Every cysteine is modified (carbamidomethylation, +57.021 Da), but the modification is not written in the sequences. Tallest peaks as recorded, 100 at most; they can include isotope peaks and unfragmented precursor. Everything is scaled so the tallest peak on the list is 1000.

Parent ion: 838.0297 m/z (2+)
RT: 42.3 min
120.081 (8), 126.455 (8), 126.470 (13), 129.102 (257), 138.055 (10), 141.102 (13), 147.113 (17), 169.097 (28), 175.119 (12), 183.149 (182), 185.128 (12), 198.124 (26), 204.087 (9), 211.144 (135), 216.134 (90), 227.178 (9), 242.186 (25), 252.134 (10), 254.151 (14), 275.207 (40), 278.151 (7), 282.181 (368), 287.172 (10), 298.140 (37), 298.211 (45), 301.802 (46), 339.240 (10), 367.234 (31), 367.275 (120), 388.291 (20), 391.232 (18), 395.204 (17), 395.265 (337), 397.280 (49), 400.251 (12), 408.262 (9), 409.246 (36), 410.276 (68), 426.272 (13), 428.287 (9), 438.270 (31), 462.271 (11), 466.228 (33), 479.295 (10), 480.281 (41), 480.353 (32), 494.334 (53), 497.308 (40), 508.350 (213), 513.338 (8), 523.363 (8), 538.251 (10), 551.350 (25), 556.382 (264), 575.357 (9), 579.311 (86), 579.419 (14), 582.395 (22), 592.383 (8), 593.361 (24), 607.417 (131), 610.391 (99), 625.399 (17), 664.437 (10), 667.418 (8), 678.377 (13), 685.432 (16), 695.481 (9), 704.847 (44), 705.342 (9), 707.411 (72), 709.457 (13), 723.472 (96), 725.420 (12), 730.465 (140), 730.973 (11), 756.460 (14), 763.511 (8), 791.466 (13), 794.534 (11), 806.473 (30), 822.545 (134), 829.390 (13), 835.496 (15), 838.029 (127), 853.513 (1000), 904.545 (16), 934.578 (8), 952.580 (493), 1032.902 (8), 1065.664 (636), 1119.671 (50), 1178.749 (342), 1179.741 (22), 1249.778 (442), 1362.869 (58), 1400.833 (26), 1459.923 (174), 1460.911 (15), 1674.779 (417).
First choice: SKPIAIIVPAEPALKK (99%)
Modifications: none
Formula: C79H139N19O20
Error: +0.3 ppm
Explained intensity: 83%
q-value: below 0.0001
Organism: Sordaria macrospora
Measured neutral mass: 1674.045 Da
Peaks accounted for:
mz,ion
129.102,y1-H2O
141.102,int. PA-CO
147.113,y1
169.097,int. PA
183.149,int. PI-CO
185.128,int. IA
198.124,b2-H2O
211.144,int. PI
216.134,b2
242.186,int. LK
275.207,y2
282.181,int. PIA
298.140,int. PAE
298.211,int. IAI
339.240,int. KPI
388.291,y3
395.265,int. PIAI
397.280,int. AIIV
408.262,b4-H2O
409.246,b4-NH3
410.276,int. KPIA
426.272,b4
466.228,int. PAEPA
479.295,b5-H2O
480.281,b5-NH3
497.308,b5
508.350,int. PIAII
556.382,y5
579.311,int. PAEPAL
582.395,a6
592.383,b6-H2O
593.361,b6-NH3
607.417,int. PIAIIV
610.391,b6
625.399,y12^2
667.418,y6-H2O
695.481,a7
723.472,b7
730.465,y14^2
730.973,y14^2 iso1
756.460,y7
822.545,b8
835.496,y8-H2O
838.029,p^2
853.513,y8
934.578,y9-H2O
952.580,y9
1065.664,y10
1119.671,b11
1178.749,y11
1249.778,y12
1362.869,y13
1459.923,y14

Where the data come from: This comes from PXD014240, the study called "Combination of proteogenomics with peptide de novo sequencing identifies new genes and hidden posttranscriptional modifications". Sample from Sordaria macrospora. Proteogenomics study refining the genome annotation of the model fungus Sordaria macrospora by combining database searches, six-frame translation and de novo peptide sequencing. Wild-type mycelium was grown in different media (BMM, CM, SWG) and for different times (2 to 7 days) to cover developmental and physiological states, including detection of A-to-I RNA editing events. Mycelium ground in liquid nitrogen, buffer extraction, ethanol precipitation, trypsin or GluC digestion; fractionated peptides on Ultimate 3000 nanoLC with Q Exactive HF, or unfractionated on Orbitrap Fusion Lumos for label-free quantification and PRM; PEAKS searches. The sample: strain: R19027 (wild type); genotype: wild type; genome: PRJNA391581; material: mycelium; time: 7 days; medium: BMM liquid medium; method: trypsin digestion, pH 8. Enzyme used for proteolysis: trypsin.